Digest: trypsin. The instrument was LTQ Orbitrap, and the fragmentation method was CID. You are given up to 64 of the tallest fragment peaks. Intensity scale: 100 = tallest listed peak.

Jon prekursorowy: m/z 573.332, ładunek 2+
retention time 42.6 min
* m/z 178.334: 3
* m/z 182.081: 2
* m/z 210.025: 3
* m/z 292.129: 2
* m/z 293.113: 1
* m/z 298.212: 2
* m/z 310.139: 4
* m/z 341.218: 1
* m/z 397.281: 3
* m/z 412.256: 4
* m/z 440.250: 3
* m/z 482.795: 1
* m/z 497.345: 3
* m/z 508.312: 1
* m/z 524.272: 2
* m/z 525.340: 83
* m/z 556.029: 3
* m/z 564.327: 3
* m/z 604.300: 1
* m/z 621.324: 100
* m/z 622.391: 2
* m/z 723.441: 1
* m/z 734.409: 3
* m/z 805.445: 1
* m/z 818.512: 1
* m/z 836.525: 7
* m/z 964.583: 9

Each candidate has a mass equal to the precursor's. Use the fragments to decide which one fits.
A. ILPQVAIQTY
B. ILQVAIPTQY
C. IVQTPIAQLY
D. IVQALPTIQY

D, which is IVQALPTIQY.

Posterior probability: 0.99
Peak labels:
y1 182.081
y2-H2O 292.129
y2-NH3 293.113
y2 310.139
b3 341.218
b4 412.256
internal PTIQ 440.250
a5 497.345
b5-NH3 508.312
y4 524.272
b5 525.340
precursor-H2O++ 564.327
y5-NH3 604.300
y5 621.324
b6 622.391
b7 723.441
y6 734.409
y7 805.445
b8-H2O 818.512
b8 836.525
b9 964.583